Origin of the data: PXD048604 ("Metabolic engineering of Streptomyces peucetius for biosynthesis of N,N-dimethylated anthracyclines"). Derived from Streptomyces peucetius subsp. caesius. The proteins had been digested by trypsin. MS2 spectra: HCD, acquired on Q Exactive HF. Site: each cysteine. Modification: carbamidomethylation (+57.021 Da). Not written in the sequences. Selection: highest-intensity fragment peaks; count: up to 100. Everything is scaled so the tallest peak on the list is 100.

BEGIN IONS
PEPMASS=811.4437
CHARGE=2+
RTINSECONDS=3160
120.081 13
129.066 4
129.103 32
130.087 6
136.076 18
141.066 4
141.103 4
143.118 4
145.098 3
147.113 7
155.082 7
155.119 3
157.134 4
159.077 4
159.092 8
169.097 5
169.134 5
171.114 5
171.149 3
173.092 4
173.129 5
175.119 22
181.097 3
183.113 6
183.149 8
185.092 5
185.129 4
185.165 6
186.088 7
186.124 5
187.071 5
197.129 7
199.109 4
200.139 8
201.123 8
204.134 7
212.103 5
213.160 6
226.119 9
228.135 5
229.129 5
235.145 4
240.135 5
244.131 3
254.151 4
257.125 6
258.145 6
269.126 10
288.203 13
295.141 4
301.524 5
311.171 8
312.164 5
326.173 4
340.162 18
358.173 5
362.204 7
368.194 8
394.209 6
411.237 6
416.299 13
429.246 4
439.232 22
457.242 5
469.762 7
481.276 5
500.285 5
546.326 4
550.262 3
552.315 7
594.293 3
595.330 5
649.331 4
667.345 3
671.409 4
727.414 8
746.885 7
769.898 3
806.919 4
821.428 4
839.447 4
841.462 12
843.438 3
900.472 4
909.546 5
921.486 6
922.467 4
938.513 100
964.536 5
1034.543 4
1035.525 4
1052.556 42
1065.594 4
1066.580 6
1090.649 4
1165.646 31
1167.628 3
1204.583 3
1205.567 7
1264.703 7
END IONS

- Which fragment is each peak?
  129.07 -> b2; 186.09 -> b3; 229.13 -> a4; 257.13 -> b4; 326.17 -> y3-H2O; 340.16 -> b5-H2O; 358.17 -> b5; 429.25 -> a6; 439.23 -> b6-H2O; 457.24 -> b6; 469.76 -> y8^2; 500.29 -> y4; 552.32 -> b7-H2O; 667.35 -> b8-NH3; 841.46 -> y7; 921.49 -> y8-NH3; 938.51 -> y8; 1034.54 -> y9-H2O; 1035.53 -> y9-NH3; 1052.56 -> y9; 1165.65 -> y10; 1264.70 -> y11

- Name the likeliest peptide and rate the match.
  AGGATVLNPPMLRPEV (99%)

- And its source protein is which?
  NUDIX hydrolase (OGH68_27780, A0ABY6IGS0), residues 239 to 254.

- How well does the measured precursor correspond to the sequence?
  The deviation from the calculated m/z of 811.4402 is +4.4 ppm.

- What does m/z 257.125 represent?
  Ion: b4. m/z: 257.125. Corresponds to the first 4 residues (AGGA), charge 1+.

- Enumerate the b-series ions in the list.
  b2, b3, b4, b5 and b6.